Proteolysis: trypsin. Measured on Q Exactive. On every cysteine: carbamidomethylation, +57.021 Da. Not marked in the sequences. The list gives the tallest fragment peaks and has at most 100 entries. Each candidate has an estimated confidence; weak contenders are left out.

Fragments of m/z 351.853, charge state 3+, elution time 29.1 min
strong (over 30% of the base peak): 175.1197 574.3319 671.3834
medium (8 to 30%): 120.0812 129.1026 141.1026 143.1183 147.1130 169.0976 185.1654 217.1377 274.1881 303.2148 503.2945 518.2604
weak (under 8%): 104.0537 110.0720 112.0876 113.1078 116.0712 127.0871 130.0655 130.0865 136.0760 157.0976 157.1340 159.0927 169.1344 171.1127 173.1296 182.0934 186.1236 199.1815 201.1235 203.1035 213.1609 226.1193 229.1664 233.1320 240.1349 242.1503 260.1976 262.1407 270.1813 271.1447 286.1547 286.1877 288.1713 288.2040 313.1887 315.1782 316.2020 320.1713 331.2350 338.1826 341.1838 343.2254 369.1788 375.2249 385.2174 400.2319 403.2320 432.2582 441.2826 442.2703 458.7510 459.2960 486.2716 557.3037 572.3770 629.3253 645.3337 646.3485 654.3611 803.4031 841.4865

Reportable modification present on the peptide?
Yes; oxidation on M1.

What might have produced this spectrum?
M(ox)LFKDEVR
Certainty: very strong

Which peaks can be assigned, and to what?
  104.0537 imm(M)
  112.0876 imm(R-NH3)
  120.0812 imm(F)
  175.1197 y1
  233.1320 a2
  274.1881 y2
  385.2174 y3-H2O
  403.2320 y3
  518.2604 y4
  629.3253 y5-NH3
  646.3485 y5
Probably co-isolated: LVGIPAAEKR, 3+, precursor 351.89. Ions: b2 213.1609, b3 270.1813, y2 303.2148, y3 432.2582, y4 503.2945, y5 574.3319, y6 671.3834